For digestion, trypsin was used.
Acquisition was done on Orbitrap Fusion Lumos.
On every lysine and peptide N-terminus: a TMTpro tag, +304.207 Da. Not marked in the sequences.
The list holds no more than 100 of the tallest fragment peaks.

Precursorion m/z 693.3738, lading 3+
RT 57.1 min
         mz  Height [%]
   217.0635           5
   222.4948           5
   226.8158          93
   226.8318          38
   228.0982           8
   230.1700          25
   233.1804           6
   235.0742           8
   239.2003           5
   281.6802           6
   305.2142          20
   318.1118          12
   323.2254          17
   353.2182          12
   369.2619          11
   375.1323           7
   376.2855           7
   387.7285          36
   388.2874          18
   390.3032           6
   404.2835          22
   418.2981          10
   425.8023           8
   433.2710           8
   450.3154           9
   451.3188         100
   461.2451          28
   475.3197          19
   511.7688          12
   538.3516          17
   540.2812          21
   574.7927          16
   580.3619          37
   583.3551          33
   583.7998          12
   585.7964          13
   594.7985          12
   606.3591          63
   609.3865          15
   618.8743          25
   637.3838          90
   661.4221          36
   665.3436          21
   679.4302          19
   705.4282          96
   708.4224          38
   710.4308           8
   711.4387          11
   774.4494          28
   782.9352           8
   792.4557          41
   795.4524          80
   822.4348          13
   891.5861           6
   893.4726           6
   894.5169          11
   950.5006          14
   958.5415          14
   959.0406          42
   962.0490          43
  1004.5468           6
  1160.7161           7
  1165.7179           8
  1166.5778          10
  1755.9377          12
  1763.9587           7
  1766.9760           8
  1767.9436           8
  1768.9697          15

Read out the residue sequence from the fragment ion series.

The 3+ precursor at m/z 693.3738 corresponds to a neutral mass of 2077.100 Da.

y series from the C-terminal end, starting value H2O + H+ (19.018):
y1 451.3188: +432.3010 = K(+304.21)
y2 580.3619: +129.0431 = E
y3 637.3838: +57.0219 = G
y4 708.4224: +71.0386 = A
y5 795.4524: +87.0300 = S
y6 894.5169: +99.0645 = V
End of the y ladder to MH+: 1183.59 = an unresolved gap

With a proton (1.007) as the starting point, the b ladder from the N-terminus reads:
b1 404.2835: +403.2762 = V with the terminal +304.21
b2 475.3197: +71.0362 = A
b3 606.3591: +131.0394 = M
b4 705.4282: +99.0691 = V
b5 792.4557: +87.0275 = S

Given the precursor mass, the b ion at 792.4557 and the y ion at 894.5169 break bonds that are 392.14 apart: an unresolved gap

The steps fix VAMVS<gap 392.14>VSAGEK, where a mass stands for residues that they leave open.

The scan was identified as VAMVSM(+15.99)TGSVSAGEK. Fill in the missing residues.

M(+15.99)TGS weighs 392.137, for the gap of 392.14.
Total: 2077.104 Da calculated, 2077.100 Da from the precursor.

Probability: 99%
Peak identities: 217.06 (int(SM(+15.99)-H2O)) | 235.07 (int(SM(+15.99))) | 281.68 (y2-H2O^2) | 305.21 (intact tag) | 376.29 (a1) | 404.28 (b1) | 451.32 (y1) | 475.32 (b2) | 580.36 (y2) | 606.36 (b3) | 637.38 (y3) | 705.43 (b4) | 708.42 (y4) | 774.45 (b5-H2O) | 792.46 (b5) | 795.45 (y5) | 894.52 (y6) | 1166.58 (b9-H2O)